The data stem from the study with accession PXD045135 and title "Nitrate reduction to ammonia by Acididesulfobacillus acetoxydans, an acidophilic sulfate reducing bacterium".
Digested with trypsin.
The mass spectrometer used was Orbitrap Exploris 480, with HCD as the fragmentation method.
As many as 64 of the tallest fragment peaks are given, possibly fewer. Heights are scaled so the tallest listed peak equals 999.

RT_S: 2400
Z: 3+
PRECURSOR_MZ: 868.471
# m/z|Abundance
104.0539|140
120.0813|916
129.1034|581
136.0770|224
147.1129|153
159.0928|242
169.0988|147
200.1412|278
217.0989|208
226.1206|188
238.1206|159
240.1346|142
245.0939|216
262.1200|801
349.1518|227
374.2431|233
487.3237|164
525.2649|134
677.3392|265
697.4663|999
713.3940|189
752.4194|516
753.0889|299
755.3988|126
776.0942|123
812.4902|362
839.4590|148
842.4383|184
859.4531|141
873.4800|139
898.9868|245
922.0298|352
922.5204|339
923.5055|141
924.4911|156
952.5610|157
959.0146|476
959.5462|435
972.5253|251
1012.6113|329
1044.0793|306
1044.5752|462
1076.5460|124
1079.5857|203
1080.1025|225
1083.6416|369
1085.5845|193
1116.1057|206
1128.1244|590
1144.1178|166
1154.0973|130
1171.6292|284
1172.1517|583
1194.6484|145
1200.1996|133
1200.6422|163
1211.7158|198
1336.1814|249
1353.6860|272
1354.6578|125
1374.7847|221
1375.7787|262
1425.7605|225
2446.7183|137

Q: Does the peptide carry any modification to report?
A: The answer is no.

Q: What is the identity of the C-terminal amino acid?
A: Lysine, K.

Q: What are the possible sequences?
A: FNSPAGLADVEKYQASLDPILGGLK [99%]

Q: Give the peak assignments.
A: 697.47 y7+; 120.08 imm F; 262.12 b2+; 1128.12 y22++; 129.10 y1-H2O+; 752.42 y22+++; 959.01 y18++; 1044.58 y20++ iso1; 1083.64 y11+; 812.49 y8+; 1012.61 y10+; 1044.08 y20++; 1171.63 y23++; 1375.78 y13+ iso1; 374.24 y4+; 349.15 b3+; 136.08 imm Y; 1374.78 y13+; 245.09 b2-NH3+; 1079.59 y21++; 1211.72 y12+; 226.12 internal-PAG; 487.32 y5+; 147.11 y1+; 169.10 internal-PA; 923.51 y17++; 525.26 internal-PAGLAD